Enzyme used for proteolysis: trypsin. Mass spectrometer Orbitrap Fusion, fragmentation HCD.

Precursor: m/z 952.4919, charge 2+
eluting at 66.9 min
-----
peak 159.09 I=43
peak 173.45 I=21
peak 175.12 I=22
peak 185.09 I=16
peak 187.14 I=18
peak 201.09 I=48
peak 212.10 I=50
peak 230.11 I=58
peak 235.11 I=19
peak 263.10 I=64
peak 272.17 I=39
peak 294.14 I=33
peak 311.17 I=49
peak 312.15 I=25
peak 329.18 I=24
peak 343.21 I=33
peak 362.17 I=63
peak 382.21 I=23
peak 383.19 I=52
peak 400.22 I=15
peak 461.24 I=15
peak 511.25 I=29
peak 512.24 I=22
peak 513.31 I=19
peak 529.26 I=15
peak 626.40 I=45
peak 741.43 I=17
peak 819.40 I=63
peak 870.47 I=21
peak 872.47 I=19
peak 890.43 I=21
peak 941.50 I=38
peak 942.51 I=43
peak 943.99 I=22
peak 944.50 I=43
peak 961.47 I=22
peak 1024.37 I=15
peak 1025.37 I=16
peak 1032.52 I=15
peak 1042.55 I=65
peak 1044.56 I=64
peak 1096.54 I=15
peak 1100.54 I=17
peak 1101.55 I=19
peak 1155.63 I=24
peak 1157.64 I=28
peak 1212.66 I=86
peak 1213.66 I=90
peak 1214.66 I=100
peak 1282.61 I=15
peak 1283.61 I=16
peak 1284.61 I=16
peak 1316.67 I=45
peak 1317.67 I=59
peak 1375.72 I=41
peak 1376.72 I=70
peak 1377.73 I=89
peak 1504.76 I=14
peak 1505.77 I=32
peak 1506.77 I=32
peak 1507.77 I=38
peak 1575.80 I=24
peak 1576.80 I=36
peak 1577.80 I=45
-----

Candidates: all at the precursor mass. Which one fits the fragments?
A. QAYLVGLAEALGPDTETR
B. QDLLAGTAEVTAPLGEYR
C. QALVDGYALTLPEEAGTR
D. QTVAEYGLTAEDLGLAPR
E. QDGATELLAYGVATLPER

D, namely QTVAEYGLTAEDLGLAPR.

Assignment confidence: confident
Peak identities: 175.12 -> y1 | 212.10 -> b2-H2O | 230.11 -> b2 | 272.17 -> y2 | 311.17 -> b3-H2O | 312.15 -> b3-NH3 | 329.18 -> b3 | 343.21 -> y3 | 382.21 -> b4-H2O | 383.19 -> b4-NH3 | 400.22 -> b4 | 511.25 -> b5-H2O | 512.24 -> b5-NH3 | 513.31 -> y5 | 529.26 -> b5 | 626.40 -> y6 | 741.43 -> y7 | 870.47 -> y8 | 941.50 -> y9 | 942.51 -> y9 iso1 | 1042.55 -> y10 | 1155.63 -> y11 | 1212.66 -> y12 | 1213.66 -> y12 iso1 | 1214.66 -> y12 iso2 | 1375.72 -> y13 | 1504.76 -> y14 | 1575.80 -> y15 | 1576.80 -> y15 iso1 | 1577.80 -> y15 iso2